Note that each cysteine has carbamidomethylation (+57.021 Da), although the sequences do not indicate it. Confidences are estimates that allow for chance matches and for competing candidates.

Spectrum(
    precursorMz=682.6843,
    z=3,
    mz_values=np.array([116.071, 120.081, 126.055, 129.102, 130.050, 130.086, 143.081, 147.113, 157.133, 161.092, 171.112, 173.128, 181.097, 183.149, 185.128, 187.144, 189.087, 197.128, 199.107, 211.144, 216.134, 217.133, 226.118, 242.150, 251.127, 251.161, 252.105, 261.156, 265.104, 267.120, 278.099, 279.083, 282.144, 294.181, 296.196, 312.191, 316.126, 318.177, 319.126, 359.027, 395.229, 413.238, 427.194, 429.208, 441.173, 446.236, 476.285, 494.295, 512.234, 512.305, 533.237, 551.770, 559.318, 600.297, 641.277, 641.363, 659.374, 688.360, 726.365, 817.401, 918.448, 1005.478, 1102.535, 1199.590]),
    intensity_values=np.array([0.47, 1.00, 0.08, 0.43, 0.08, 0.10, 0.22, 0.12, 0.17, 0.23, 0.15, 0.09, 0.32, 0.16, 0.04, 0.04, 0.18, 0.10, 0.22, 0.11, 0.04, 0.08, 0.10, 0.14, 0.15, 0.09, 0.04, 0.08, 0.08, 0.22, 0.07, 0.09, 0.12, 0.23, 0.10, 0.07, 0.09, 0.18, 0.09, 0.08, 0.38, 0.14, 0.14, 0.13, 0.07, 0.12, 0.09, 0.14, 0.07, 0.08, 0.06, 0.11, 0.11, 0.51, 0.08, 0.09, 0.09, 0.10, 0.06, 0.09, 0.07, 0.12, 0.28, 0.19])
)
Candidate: STPTLTVFPPSTEELQGNK (near certain, 99%)
Molecular formula: C90H144N22O32; Theoretical neutral mass: 2045.0317 Da; Bond coverage: 12 of 18; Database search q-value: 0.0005; Measured neutral mass: 2045.031 Da; Residues the ladder does not order: S1-T2, P3-F8
Ions assigned: [(120.081, "imm. F"), (129.102, "y1-H2O"), (130.086, "y1-NH3"), (147.113, "y1"), (161.092, "a2"), (189.087, "b2"), (261.156, "y2"), (282.144, "internal-PPS"), (294.181, "internal-PTL-H2O"), (312.191, "internal-PTL"), (318.177, "y3"), (413.238, "internal-TPTL"), (429.208, "y4-NH3"), (446.236, "y4"), (512.234, "internal-PPSTE"), (512.305, "internal-PTLTV"), (551.770, "y10++"), (559.318, "y5"), (600.297, "y11++"), (641.277, "internal-PPSTEE"), (659.374, "internal-PTLTVF"), (688.360, "y6"), (817.401, "y7"), (918.448, "y8"), (1005.478, "y9"), (1102.535, "y10"), (1199.590, "y11")]

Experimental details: Sample: Rattus norvegicus. Sample details: method: nanoLC-MS/MS, data-dependent acquisition, label-free. Proteins were proteolysed with trypsin.